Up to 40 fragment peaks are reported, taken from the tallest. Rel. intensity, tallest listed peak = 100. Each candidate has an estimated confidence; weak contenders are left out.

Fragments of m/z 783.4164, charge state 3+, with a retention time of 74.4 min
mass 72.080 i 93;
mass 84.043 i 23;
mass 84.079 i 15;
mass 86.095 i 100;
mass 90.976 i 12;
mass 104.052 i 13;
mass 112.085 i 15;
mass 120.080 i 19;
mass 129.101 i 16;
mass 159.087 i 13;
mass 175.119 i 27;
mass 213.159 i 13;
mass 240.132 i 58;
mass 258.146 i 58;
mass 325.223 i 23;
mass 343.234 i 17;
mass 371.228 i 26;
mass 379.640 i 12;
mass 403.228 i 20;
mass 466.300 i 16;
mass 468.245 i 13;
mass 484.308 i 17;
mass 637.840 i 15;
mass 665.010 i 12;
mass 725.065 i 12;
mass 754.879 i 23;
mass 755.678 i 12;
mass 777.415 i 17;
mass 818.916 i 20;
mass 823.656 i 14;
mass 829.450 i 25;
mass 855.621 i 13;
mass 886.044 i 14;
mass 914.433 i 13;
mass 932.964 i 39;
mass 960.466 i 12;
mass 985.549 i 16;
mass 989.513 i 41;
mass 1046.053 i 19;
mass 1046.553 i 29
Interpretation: GTVLLDLQETSLAGVANQLLDR and a sodium ion in place of a proton (+21.982 Da), position not fixed by the fragments
Conf.: weak, 40%
Alternative assignments: none of these - weak, 60%
Neutral mass: 2347.227 Da
Fragment matches:
72.08,Imm-V
84.04,Imm-Q-NH3
86.10,Imm-L/I
175.12,y1
213.16,internal VL
240.13,b3-H2O
258.15,b3
343.23,a4
371.23,b4
403.23,y3
466.30,b5-H2O
484.31,b5
754.88,y14 2+
777.42,precursor-H2O 3+
818.92,y15 2+
829.45,y7
932.96,y17 2+
985.55,y9
989.51,y18 2+
1046.05,y19 2+
1046.55,y19 2+ M+1

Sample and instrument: Organism of origin: Homo sapiens. Sample conditions: material: kidney explant tissue (formalin-fixed paraffin-embedded); clinical group: non-diabetic control. The protein sample was treated with trypsin for digestion. Measured on 6550 iFunnel Q-TOF LC/MS (CID).